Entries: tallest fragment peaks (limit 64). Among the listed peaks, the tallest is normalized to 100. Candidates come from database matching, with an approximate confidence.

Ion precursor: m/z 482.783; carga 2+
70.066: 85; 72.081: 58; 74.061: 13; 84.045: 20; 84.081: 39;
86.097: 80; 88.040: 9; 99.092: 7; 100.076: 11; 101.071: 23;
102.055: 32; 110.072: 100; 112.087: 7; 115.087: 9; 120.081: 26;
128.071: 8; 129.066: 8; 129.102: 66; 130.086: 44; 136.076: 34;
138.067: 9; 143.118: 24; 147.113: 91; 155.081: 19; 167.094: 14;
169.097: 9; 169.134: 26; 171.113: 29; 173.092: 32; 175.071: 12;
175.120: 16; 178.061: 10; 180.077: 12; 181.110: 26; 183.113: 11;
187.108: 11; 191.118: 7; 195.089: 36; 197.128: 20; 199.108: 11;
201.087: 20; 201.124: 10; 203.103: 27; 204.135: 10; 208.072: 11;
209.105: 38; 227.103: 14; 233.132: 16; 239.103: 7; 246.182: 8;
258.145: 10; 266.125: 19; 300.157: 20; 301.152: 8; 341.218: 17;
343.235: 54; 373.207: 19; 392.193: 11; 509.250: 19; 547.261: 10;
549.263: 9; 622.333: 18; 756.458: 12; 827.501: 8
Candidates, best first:
1. HAATQLPVK	99%
PTMs: none; Molecular formula: C43H73N13O12; Theoretical neutral mass: 963.5502 Da; Matched intensity: 61%; Cleavages seen: 6 of 8; Source protein: Large ribosomal subunit protein eL36 (rpl-36, P49181); Residues: 17-25; Taxon: Caenorhabditis elegans; Termini: one end was not made by the enzyme
Fragment ions:
70.066: 85 imm. P; 72.081: 58 imm. V; 74.061: 13 imm. T; 84.045: 20 imm. Q-NH3; 84.081: 39 imm. K-NH3;
86.097: 80 imm. L/I; 88.040: 9 ?; 99.092: 7 ?; 100.076: 11 ?; 101.071: 23 imm. Q;
102.055: 32 ?; 110.072: 100 imm. H; 112.087: 7 ?; 115.087: 9 ?; 120.081: 26 ?;
128.071: 8 ?; 129.066: 8 ?; 129.102: 66 y_1-H2O; 130.086: 44 y_1-NH3; 136.076: 34 ?;
138.067: 9 ?; 143.118: 24 ?; 147.113: 91 y_1; 155.081: 19 internal-AT-H2O; 167.094: 14 ?;
169.097: 9 ?; 169.134: 26 internal-PV-CO; 171.113: 29 ?; 173.092: 32 internal-AT; 175.071: 12 ?;
175.120: 16 ?; 178.061: 10 ?; 180.077: 12 ?; 181.110: 26 a_2; 183.113: 11 ?;
187.108: 11 ?; 191.118: 7 ?; 195.089: 36 ?; 197.128: 20 internal-PV; 199.108: 11 ?;
201.087: 20 ?; 201.124: 10 ?; 203.103: 27 ?; 204.135: 10 ?; 208.072: 11 ?;
209.105: 38 b_2; 227.103: 14 ?; 233.132: 16 ?; 239.103: 7 ?; 246.182: 8 y_2;
258.145: 10 ?; 266.125: 19 ?; 300.157: 20 ?; 301.152: 8 internal-ATQ; 341.218: 17 ?;
343.235: 54 y_3; 373.207: 19 ?; 392.193: 11 ?; 509.250: 19 b_5; 547.261: 10 ?;
549.263: 9 ?; 622.333: 18 b_6; 756.458: 12 y_7; 827.501: 8 y_8

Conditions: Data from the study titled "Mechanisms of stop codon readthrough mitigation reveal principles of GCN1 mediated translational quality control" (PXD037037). Species in the dataset: Caenorhabditis elegans and Homo sapiens. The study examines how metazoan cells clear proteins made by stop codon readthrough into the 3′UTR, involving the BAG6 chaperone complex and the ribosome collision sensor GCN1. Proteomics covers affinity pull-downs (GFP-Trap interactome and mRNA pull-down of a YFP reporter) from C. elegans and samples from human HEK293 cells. Cleaved with trypsin. Recorded with HCD fragmentation (instrument: Q Exactive HF).